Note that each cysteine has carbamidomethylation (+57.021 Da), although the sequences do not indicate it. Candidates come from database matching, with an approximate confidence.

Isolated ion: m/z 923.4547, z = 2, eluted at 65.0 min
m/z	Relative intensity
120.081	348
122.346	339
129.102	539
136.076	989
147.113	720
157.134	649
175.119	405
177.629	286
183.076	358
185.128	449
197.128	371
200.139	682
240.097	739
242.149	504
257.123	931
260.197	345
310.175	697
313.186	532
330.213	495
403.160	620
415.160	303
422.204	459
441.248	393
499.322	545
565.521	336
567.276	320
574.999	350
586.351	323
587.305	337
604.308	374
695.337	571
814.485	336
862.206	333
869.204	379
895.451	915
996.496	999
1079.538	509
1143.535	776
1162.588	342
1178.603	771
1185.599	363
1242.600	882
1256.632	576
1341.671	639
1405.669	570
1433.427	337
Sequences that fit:
1. LAQQYVM(ox)TSLQQEYK - very high
PTMs: oxidation on M7
Monoisotopic mass: 1844.8979 Da
Mass error: -1.6 ppm
Matched intensity: 57%
Cleavages seen: 11 of 14
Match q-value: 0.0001
Source protein: Focal adhesion kinase 1 (PTK2, Q05397)
Neutral mass: 1844.895 Da
Peak assignments: 147.113 -> y1 | 310.175 -> y2 | 567.276 -> y4 | 695.337 -> y5 | 895.451 -> y7 | 996.496 -> y8 | 1143.535 -> y9 | 1242.600 -> y10 | 1405.669 -> y11 | 185.128 -> b2 | 313.186 -> b3 | 441.248 -> b4 | 604.308 -> b5 | 129.102 -> y1-H2O | 1079.538 -> y9-CH4SO | 1178.603 -> y10-CH4SO | 1341.671 -> y11-CH4SO | 157.134 -> a2 | 242.149 -> LQ internal | 257.123 -> QQ internal | 136.076 -> imm(Y)

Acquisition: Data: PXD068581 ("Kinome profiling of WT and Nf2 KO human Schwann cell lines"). In terms of species, the sample is from Homo sapiens. Proteins were digested with trypsin. The measurements used Q Exactive HF as the mass spectrometer and HCD for fragmentation.